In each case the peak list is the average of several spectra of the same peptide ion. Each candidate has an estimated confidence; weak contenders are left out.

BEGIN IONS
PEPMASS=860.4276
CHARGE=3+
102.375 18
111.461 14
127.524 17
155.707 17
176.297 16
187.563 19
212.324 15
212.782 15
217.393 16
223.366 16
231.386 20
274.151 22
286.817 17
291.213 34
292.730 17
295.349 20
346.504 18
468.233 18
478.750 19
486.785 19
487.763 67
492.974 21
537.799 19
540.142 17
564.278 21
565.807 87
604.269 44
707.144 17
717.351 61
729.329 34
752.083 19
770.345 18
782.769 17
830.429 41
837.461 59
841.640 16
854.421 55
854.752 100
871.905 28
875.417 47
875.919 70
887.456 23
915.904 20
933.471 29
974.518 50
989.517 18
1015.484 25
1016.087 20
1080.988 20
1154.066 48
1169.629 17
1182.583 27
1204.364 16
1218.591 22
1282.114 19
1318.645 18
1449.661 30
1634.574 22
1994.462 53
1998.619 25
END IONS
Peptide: (+144.10)-ESNEIIGSC(+57.02)TVDGVHSSIMQK(+144.10) (high)
Mods: an iTRAQ 4-plex tag on the N-terminus, carbamidomethylation on C9 and an iTRAQ 4-plex tag on K21
Elemental formula: C101[13C]6H179N29[15N]2O38S2
Matched intensity: 48%
Residues whose order the peaks leave open: S2-E4, S8-D12, G13-V14, S16-I18
Peak labels: 291.21 = y1, 837.46 = y6, 487.76 = y7²⁺, 565.81 = y9²⁺, 875.42 = y15²⁺, 274.15 = b1, 604.27 = b4, 717.35 = b5, 830.43 = b6, 887.46 = b7, 1449.66 = b12, 871.91 = b15²⁺, 1015.48 = b18²⁺, 1080.99 = b19²⁺, 478.75 = y7-H2O²⁺, 854.42 = p-H2O³⁺, 854.75 = p-NH3³⁺, 875.92 = y15²⁺ 13C

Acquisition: The sample is from Plasmodium falciparum. Fragmentation type: HCD.